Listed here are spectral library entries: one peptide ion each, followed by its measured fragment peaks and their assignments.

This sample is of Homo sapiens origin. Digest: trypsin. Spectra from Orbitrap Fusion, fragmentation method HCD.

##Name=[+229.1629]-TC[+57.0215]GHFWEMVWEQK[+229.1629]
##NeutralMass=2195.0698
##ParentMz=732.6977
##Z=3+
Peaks
1. {120.081, 573} "Imm-F"
2. {136.075, 143}
3. {159.091, 280} "Imm-W"
4. {173.150, 56}
5. {175.118, 230}
6. {175.156, 64}
7. {183.148, 91}
8. {188.159, 59}
9. {226.263, 173}
10. {230.170, 999} "whole tag"
11. {242.151, 61}
12. {248.181, 504}
13. {329.170, 278}
14. {343.168, 395} "b4++"
15. {343.254, 72}
16. {345.199, 90}
17. {358.188, 156}
18. {372.188, 245}
19. {376.275, 574} "y1"
20. {400.697, 608}
21. {402.702, 93}
22. {416.702, 241} "b5++"
23. {435.230, 64}
24. {443.241, 87}
25. {457.237, 172}
26. {459.239, 238}
27. {478.746, 125}
28. {487.308, 59} "y2-NH3"
29. {489.359, 82}
30. {492.759, 88}
31. {495.743, 101}
32. {504.334, 213} "y2"
33. {505.322, 165}
34. {507.319, 94}
35. {509.739, 146} "b6++"
36. {515.313, 58}
37. {526.282, 72}
38. {532.314, 74}
39. {535.291, 64}
40. {548.266, 117} "b3"
41. {574.262, 422} "b7++"
42. {578.313, 220}
43. {579.304, 98}
44. {600.806, 59}
45. {604.355, 108}
46. {606.307, 400}
47. {618.394, 80}
48. {619.327, 80}
49. {633.382, 204} "y3"
50. {635.299, 123}
51. {645.879, 107}
52. {657.334, 95} "a4"
53. {661.869, 78}
54. {662.374, 82}
55. {664.836, 70}
56. {685.329, 240} "b4"
57. {704.408, 125}
58. {714.431, 69}
59. {715.451, 172}
60. {716.428, 57}
61. {804.410, 70}
62. {819.456, 221} "y4"
63. {832.392, 144} "b5"
64. {961.423, 73}
Reliability: firm

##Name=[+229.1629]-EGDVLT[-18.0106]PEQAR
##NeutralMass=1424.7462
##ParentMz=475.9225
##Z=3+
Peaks
1. {136.076, 20}
2. {152.107, 39}
3. {153.102, 19} "internal T[-18.0106]P-CO"
4. {158.092, 87} "y1-NH3"
5. {159.092, 26}
6. {174.068, 26}
7. {175.118, 254} "y1"
8. {181.097, 144} "internal T[-18.0106]P"
9. {188.159, 20}
10. {209.093, 78}
11. {226.270, 145}
12. {229.131, 21} "y2-NH3"
13. {230.170, 288} "whole tag"
14. {230.197, 26}
15. {246.157, 36} "y2"
16. {266.186, 54}
17. {275.193, 23}
18. {289.133, 24}
19. {300.658, 30} "y5++"
20. {306.158, 389}
21. {306.198, 27}
22. {311.139, 21}
23. {313.666, 110}
24. {331.218, 30} "a1"
25. {333.217, 24}
26. {338.136, 23}
27. {355.155, 20}
28. {357.189, 24} "y3-NH3"
29. {359.213, 37} "b1"
30. {361.210, 37}
31. {368.192, 30}
32. {374.213, 113} "y3"
33. {376.273, 86}
34. {398.719, 35} "y7++"
35. {416.236, 58} "b2"
36. {432.248, 61}
37. {433.256, 34}
38. {448.258, 147} "y8++"
39. {459.277, 57}
40. {462.255, 25}
41. {485.249, 67} "y4-H2O"
42. {486.242, 20}
43. {487.801, 19}
44. {503.254, 189} "y4"
45. {503.325, 18}
46. {513.244, 30} "b3-H2O"
47. {530.255, 29}
48. {531.258, 999} "b3"
49. {587.321, 21}
50. {600.305, 119} "y5"
51. {602.337, 54} "a4"
52. {629.342, 28}
53. {630.329, 209} "b4"
54. {646.342, 240}
55. {647.357, 54}
56. {667.314, 50}
57. {683.350, 51} "y6"
58. {684.340, 23}
59. {711.334, 127}
60. {712.349, 51}
61. {743.419, 35} "b5"
62. {794.365, 41}
63. {796.427, 169} "y7"
64. {1075.704, 20}
Reliability: good